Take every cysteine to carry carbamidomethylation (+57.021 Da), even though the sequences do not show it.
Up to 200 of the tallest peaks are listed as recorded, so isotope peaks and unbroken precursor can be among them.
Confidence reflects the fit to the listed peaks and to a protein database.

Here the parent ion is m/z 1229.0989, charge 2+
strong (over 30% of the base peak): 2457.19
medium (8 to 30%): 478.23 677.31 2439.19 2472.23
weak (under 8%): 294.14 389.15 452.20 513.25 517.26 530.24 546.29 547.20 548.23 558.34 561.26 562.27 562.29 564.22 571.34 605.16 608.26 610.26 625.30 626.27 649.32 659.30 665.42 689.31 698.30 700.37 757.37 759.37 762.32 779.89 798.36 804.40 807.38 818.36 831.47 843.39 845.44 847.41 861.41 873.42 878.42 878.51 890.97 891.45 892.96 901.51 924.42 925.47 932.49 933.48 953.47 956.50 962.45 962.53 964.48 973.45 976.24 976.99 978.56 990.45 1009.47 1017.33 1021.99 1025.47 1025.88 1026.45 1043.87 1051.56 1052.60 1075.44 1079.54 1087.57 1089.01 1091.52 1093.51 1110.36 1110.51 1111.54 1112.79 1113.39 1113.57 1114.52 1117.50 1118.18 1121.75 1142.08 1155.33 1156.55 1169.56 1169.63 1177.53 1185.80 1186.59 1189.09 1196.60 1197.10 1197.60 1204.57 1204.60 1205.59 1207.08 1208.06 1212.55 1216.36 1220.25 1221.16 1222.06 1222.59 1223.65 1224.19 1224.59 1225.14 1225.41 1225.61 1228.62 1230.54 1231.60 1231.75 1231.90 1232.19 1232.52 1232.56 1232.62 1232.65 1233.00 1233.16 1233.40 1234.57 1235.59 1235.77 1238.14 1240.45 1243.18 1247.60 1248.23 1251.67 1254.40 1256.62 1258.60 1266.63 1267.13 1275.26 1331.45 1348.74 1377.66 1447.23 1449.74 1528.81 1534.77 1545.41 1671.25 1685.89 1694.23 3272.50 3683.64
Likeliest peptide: TAELDFPSFTIPLTDLAM(ox)PSM(ox)K
How sure: 90%
Close rivals: none found
Modifications: oxidation on M18 and oxidation on M21
Calculated mass: 2456.1855 Da
Precursor mass error: -0.9 ppm
Intensity explained: 46%
From protein: Apolipoprotein B-100 isoform X1 (apobb.1, A0A1S3M8X5)
Identified fragments:
294.14: y2+ +M(ox)K
478.23: y4+ +PS
924.42: y8+
1025.47: y9+ +T
1235.59: y11+ +PL
1449.74: y13+ +TI
964.48: y17++
1021.99: y18++ +D
530.24: b5+
677.31: b6+ +F
861.41: b8+ +PS
1222.59: b11+ +FTI
561.26: y5-CH4SO+
1169.56: y21-H2O++
659.30: b6-H2O+
843.39: b8-H2O+
990.45: b9-H2O+
1091.52: b10-H2O+
1204.60: b11-H2O+
649.32: a6+
1197.10: precursor-CH4SO++
2457.19: precursor+
562.27: y5-CH4SO+ M+1
1197.60: precursor-CH4SO++ M+1

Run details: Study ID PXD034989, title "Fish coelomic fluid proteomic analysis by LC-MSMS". The digestion used trypsin. The instrument used was timsTOF Pro.